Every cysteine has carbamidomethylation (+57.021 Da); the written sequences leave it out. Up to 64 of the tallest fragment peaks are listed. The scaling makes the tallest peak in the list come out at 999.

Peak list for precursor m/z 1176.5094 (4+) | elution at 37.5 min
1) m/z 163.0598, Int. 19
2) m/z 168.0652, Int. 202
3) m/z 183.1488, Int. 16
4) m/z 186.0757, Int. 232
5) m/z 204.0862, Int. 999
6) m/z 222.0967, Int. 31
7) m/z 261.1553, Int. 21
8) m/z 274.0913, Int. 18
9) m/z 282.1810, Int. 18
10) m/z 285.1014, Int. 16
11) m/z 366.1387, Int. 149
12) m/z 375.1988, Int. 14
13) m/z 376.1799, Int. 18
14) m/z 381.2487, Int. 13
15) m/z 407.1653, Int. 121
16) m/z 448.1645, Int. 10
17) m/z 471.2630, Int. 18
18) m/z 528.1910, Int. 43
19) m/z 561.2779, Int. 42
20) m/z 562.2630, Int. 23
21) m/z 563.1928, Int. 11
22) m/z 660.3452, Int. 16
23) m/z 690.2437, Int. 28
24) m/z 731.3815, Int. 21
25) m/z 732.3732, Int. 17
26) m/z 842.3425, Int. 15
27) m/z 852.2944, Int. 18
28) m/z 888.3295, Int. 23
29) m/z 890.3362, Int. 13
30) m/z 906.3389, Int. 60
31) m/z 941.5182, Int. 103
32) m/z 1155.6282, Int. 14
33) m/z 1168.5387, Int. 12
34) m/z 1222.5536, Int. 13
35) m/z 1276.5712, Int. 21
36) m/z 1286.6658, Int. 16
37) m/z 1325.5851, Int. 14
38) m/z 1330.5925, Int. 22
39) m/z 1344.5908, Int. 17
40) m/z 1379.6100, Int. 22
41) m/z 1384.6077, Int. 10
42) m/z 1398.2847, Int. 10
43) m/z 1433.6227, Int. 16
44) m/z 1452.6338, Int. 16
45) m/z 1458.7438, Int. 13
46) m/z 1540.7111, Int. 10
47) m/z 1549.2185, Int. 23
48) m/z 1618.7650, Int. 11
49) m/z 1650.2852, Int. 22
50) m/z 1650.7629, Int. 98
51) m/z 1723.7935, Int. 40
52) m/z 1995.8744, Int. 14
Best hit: not identified

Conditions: The proteins were cleaved with trypsin. Tandem mass spectra were obtained by HCD.